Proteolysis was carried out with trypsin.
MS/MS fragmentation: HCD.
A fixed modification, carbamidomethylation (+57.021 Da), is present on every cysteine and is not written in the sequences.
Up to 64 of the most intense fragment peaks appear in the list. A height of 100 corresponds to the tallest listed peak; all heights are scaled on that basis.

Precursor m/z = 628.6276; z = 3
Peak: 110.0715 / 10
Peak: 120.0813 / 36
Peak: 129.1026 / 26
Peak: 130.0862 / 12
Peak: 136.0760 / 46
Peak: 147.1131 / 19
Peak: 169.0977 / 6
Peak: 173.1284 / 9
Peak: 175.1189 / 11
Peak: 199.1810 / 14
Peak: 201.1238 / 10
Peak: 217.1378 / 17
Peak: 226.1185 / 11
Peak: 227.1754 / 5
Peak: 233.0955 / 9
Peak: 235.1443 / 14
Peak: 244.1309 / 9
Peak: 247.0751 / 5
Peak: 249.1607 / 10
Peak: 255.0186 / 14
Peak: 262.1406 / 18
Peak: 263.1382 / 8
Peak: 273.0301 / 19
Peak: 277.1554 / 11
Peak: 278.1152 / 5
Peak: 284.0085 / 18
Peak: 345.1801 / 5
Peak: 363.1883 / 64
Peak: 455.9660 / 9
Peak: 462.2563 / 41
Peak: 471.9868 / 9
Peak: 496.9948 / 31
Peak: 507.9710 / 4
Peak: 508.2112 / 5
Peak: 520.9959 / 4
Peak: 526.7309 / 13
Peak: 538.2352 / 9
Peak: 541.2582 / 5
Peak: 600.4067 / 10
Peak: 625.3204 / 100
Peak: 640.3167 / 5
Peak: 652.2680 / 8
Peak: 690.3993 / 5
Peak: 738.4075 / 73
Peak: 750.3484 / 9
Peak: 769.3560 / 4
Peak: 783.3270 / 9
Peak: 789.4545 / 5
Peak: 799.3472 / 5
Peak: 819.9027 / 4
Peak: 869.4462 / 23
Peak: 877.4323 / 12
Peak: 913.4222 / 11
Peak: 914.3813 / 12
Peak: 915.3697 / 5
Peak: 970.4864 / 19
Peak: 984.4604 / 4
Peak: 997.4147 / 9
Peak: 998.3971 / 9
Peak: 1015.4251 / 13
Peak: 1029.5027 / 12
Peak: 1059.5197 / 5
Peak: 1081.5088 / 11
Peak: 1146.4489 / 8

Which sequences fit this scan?
MDKYNFDTMIYVTDK
Est. probability: 0.99
Also possible: -

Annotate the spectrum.
- y1, 147.1131
- y2, 262.1406
- y3, 363.1883
- y4, 462.2563
- y5, 625.3204
- y6, 738.4075
- y7, 869.4462
- y8, 970.4864
- b2, 247.0751
- b4, 538.2352
- b6, 799.3472
- b7, 914.3813
- b8, 1015.4251
- b8++, 508.2112
- y1-H2O, 129.1026
- y1-NH3, 130.0862
- y2-H2O, 244.1309
- y3-H2O, 345.1801
- b8-H2O, 997.4147
- b8-NH3, 998.3971
- internal-VT-CO, 173.1284
- internal-VT, 201.1238
- internal-TM, 233.0955
- internal-YV-CO, 235.1443
- internal-IY-CO, 249.1607
- internal-YV, 263.1382
- internal-IY, 277.1554
- internal-YN, 278.1152
- Imm-F, 120.0813
- Imm-Y, 136.0760

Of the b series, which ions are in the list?
b2, b4, b6, b7 and b8.

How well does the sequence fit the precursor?
The computed m/z is 628.6233; the error is therefore +6.8 ppm.

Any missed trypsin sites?
Number missed: 1, directly after K3.

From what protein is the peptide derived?
Probable arginine--tRNA ligase, mitochondrial (RARS2, Q5T160), residues 334 to 348.